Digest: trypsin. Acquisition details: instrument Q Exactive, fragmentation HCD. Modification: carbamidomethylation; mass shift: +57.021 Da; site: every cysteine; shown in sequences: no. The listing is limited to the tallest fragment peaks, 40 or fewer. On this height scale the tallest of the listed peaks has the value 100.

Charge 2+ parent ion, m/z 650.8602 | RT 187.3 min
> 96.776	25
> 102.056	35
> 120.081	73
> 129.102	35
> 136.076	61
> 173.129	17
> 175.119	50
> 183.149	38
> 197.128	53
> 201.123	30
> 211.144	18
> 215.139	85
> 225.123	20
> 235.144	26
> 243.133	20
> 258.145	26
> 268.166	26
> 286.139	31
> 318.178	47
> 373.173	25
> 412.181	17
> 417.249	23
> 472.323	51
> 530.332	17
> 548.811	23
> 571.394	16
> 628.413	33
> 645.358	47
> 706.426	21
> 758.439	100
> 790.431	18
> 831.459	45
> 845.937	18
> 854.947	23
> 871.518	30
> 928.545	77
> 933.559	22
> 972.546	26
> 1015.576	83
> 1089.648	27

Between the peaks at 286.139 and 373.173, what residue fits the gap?
The spacing of 87.034 matches serine (S), whose residue mass is 87.032.

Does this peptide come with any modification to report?
Nope.

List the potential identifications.
GDLSGIIDLVGNK 99%

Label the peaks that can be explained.
129.10 = y1-H2O, 258.15 = a3, 286.14 = b3, 318.18 = y3, 373.17 = b4, 412.18 = b5-H2O, 417.25 = y4, 530.33 = y5, 645.36 = y6, 758.44 = y7, 871.52 = y8, 928.55 = y9, 1015.58 = y10

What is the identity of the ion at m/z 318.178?
The ion y3 accounts for m/z 318.178: the last 3 residues (GNK), charge 1+.

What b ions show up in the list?
b3 and b4.

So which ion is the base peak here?
m/z 758.439 is due to y7, that is, the last 7 residues (IDLVGNK), charge 1+.

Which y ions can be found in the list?
y3, y4, y5, y6, y7, y8, y9 and y10.